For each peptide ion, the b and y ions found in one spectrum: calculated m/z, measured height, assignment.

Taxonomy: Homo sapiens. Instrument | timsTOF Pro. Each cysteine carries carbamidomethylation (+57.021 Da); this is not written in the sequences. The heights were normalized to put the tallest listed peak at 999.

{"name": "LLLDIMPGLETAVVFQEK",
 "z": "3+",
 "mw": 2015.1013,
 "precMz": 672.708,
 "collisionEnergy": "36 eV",
 "peaks": {"227.175": [334, "b2"], "276.155": [294, "y2"], "404.214": [633, "y3"], "455.286": [424, "b4"], "551.282": [999, "y4"], "568.370": [339, "b5"], "650.351": [500, "y5"], "659.356": [379, "y12^2"], "699.411": [415, "b6"], "749.419": [616, "y6"], "820.456": [553, "y7"], "838.932": [40, "y15^2"], "853.485": [326, "b8"], "921.504": [330, "y8"], "966.569": [245, "b9"], "1095.612": [89, "b10"], "1220.652": [98, "y11"], "1317.705": [580, "y12"], "1448.745": [103, "y13"]}}

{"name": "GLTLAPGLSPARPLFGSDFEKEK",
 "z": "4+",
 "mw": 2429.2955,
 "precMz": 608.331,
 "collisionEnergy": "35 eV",
 "peaks": {"276.155": [518, "y2"], "385.245": [496, "b4"], "404.250": [592, "y3"], "456.282": [437, "b5"], "533.293": [666, "y4"], "543.759": [747, "y9^2"], "680.361": [607, "y5"], "723.440": [511, "b8"], "746.438": [377, "b15^2"], "762.396": [607, "y13^2"], "795.388": [163, "y6"], "810.923": [999, "y14^2"], "854.439": [725, "y15^2"], "875.978": [592, "b18^2"], "882.420": [592, "y7"], "939.442": [674, "y8"], "939.491": [437, "y17^2"], "988.018": [659, "y18^2"], "1296.647": [607, "y11"]}}

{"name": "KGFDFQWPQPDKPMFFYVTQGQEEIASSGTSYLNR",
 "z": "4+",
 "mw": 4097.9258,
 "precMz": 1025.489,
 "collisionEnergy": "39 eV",
 "peaks": {"565.309": [909, "y4"], "652.341": [599, "y5"], "753.389": [480, "y6"], "810.410": [889, "y7"], "897.442": [949, "y8"], "909.425": [819, "b7"], "925.440": [989, "b15^2"], "984.474": [619, "y9"], "1055.512": [849, "y10"], "1273.104": [999, "b21^2"], "1466.176": [759, "b24^2"]}}

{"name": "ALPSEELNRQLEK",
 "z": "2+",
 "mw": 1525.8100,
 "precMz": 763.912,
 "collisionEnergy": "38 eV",
 "peaks": {"627.298": [683, "b6"], "673.399": [552, "y5"], "787.442": [828, "y6"], "1010.527": [237, "b9"], "1029.569": [526, "y8"], "1245.643": [920, "y10"], "1251.669": [276, "b11"], "1342.696": [999, "y11"], "1380.712": [526, "b12"]}}

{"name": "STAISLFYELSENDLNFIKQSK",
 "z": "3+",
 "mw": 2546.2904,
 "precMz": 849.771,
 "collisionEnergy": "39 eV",
 "peaks": {"260.124": [683, "b3"], "373.208": [299, "b4"], "460.240": [356, "b5"], "490.298": [508, "y4"], "603.382": [485, "y5"], "711.865": [451, "y12^2"], "720.393": [124, "b7"], "768.407": [999, "y13^2"], "832.928": [288, "y14^2"], "864.494": [406, "y7"], "914.460": [666, "y15^2"], "977.578": [141, "y8"], "987.994": [451, "y16^2"], "1012.499": [299, "b9"], "1044.536": [107, "y17^2"], "1088.052": [322, "y18^2"], "1092.605": [429, "y9"], "1144.594": [502, "y19^2"], "1180.113": [440, "y20^2"], "1422.722": [390, "y12"], "1535.806": [299, "y13"]}}

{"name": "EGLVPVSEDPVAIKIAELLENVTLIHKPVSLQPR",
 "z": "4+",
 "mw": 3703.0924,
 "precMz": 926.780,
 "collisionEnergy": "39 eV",
 "peaks": {"272.172": [715, "y2"], "300.155": [666, "b3"], "399.224": [731, "b4"], "400.230": [739, "y3"], "496.277": [406, "b5"], "531.314": [991, "y9^2"], "644.398": [544, "y11^2"], "744.456": [463, "y13^2"], "796.468": [999, "y7"], "865.999": [81, "y15^2"], "922.541": [877, "y16^2"], "924.562": [820, "y8"], "979.083": [755, "y17^2"], "1043.605": [479, "y18^2"], "1061.621": [495, "y9"], "1079.123": [828, "y19^2"], "1193.605": [73, "b12"], "1265.704": [625, "b24^2"], "1388.837": [219, "y12"], "1389.834": [374, "y25^2"], "1454.823": [682, "b27^2"]}}

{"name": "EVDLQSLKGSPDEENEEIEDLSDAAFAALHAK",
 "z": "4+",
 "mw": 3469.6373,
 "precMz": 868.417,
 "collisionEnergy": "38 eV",
 "peaks": {"229.118": [866, "b2"], "344.145": [578, "b3"], "414.740": [617, "y8^2"], "457.229": [882, "b4"], "457.253": [398, "b8^2"], "468.293": [999, "y4"], "539.330": [320, "y5"], "585.288": [695, "b5"], "607.830": [804, "y12^2"], "610.367": [429, "y6"], "665.344": [859, "y13^2"], "757.436": [398, "y7"], "786.407": [663, "y15^2"], "821.384": [554, "b15^2"], "828.473": [656, "y8"], "850.928": [773, "y16^2"], "885.905": [617, "b16^2"], "899.510": [234, "y9"], "913.499": [554, "b8"], "915.449": [507, "y17^2"], "950.426": [172, "b17^2"], "972.471": [937, "y18^2"], "1006.968": [359, "b18^2"], "1014.537": [500, "y10"], "1036.992": [531, "y19^2"], "1057.552": [562, "b10"], "1101.569": [101, "y11"], "1207.553": [156, "y22^2"], "1458.722": [632, "y14"]}}

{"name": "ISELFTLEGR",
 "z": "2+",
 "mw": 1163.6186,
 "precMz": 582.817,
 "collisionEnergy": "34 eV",
 "peaks": {"175.119": [82, "y1"], "330.166": [826, "b3"], "361.183": [999, "y3"], "575.315": [818, "y5"], "722.383": [745, "y6"], "835.467": [536, "y7"], "964.510": [481, "y8"], "1051.542": [863, "y9"]}}